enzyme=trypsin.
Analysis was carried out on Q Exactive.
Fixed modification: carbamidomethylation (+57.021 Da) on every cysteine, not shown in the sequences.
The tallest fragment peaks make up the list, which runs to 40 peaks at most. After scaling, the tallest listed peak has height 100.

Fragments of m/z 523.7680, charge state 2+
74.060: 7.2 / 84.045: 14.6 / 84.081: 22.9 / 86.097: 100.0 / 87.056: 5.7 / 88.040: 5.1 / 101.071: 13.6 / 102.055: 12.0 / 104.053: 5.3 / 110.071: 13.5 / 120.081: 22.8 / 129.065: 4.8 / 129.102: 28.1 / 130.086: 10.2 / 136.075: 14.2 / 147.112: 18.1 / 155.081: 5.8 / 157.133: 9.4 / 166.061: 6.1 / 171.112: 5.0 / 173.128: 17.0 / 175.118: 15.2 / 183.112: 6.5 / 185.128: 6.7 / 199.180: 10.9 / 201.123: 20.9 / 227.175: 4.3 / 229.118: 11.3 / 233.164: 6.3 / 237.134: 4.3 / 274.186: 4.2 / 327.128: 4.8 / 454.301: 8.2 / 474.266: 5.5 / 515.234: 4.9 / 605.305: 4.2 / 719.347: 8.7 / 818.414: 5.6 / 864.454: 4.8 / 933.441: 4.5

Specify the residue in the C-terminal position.
R (arginine).

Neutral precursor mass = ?
Neutral mass = 2 × (m/z − 1.00728) = 1045.521 Da.

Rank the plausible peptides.
IDVNMAVER (near certain, 99%)

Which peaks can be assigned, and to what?
84.045: imm E-H2O
86.097: imm L/I
87.056: imm N
88.040: imm D
102.055: imm E
104.053: imm M
175.118: y(1)
201.123: a(2)
229.118: b(2)
474.266: y(4)
605.305: y(5)
719.347: y(6)
818.414: y(7)
933.441: y(8)

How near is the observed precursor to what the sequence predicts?
Since the calculated m/z is 523.7686, the error works out to -1.1 ppm.

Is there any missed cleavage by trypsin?
Zero.